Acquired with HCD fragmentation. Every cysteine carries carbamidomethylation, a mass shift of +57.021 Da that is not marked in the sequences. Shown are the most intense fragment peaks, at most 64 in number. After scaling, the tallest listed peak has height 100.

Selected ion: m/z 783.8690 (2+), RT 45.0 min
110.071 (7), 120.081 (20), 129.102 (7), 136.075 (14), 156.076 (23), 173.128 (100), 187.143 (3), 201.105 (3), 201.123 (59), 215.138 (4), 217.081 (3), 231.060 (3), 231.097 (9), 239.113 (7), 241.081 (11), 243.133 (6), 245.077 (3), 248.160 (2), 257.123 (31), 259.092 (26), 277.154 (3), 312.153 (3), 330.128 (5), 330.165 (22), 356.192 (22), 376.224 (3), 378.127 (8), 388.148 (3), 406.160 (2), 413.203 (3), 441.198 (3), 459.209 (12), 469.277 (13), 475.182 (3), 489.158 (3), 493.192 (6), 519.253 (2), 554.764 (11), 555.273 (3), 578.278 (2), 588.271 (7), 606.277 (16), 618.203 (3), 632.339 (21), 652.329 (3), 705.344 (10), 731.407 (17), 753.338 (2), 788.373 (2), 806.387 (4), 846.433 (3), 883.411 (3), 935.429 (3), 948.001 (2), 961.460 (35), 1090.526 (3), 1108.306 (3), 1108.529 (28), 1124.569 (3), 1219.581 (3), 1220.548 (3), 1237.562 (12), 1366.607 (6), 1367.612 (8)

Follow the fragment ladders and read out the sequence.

For the precursor at m/z 783.8690 in charge state 2+, the neutral mass is 1565.723 Da.

y ladder as read from the C-terminus, with water plus a proton (19.018) as the base:
y1 156.076: +137.058 = H
y2 257.123: +101.047 = T
y3 356.192: +99.069 = V
y4 469.277: +113.085 = L/I
y5 632.339: +163.062 = Y
y6 731.407: +99.068 = V
y7 846.433: +115.026 = D
y8 961.460: +115.027 = possibly D
y9 1108.529: +147.069 = F
y10 1237.562: +129.033 = E
y11 1366.607: +129.045 = E
The gap from the last y ion to the whole peptide (MH+) is 200.12, which corresponds to maybe L/I + S, or T + V; order not shown

Reading from the N-terminal end, the b series starts at a proton (1.007):
b2 201.123: +200.116 = maybe L/I + S, or T + V; order not shown
b3 330.165: +129.042 = E
b4 459.209: +129.044 = E
b5 606.277: +147.068 = F

Reading, N- to C-terminus: <200.116>EEF<115.027>DVYLVTH (unresolved stretches are given as masses). L stands for leucine or isoleucine, which have the same mass.

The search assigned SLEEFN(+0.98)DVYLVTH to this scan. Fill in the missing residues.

SL accounts for the 200.116 gap (calc. 200.116).
N(+0.98) accounts for the 115.027 gap (calc. 115.027).
Calculated mass 1565.725 Da; observed 1565.723 Da.

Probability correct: 0.99
Peak assignments:
110.071	imm(H)
120.081	imm(F)
136.075	imm(Y)
156.076	y1
173.128	a2
201.123	b2
215.138	internal LE-CO
231.060	internal N(+0.98)D
231.097	internal EE-CO
239.113	y2-H2O
241.081	internal EE-H2O
243.133	internal LE
257.123	y2
259.092	internal EE
277.154	internal YL
312.153	b3-H2O
330.128	internal N(+0.98)DV
330.165	b3
356.192	y3
376.224	internal VYL
378.127	internal FN(+0.98)D
388.148	internal EEF-H2O
406.160	internal EEF
441.198	b4-H2O
459.209	b4
469.277	y4
493.192	internal N(+0.98)DVY
554.764	y9++
578.278	a5
588.271	b5-H2O
606.277	b5
632.339	y5
731.407	y6
846.433	y7
961.460	y8
1090.526	y9-H2O
1108.529	y9
1220.548	y10-NH3
1237.562	y10
1366.607	y11
1367.612	y11 M+1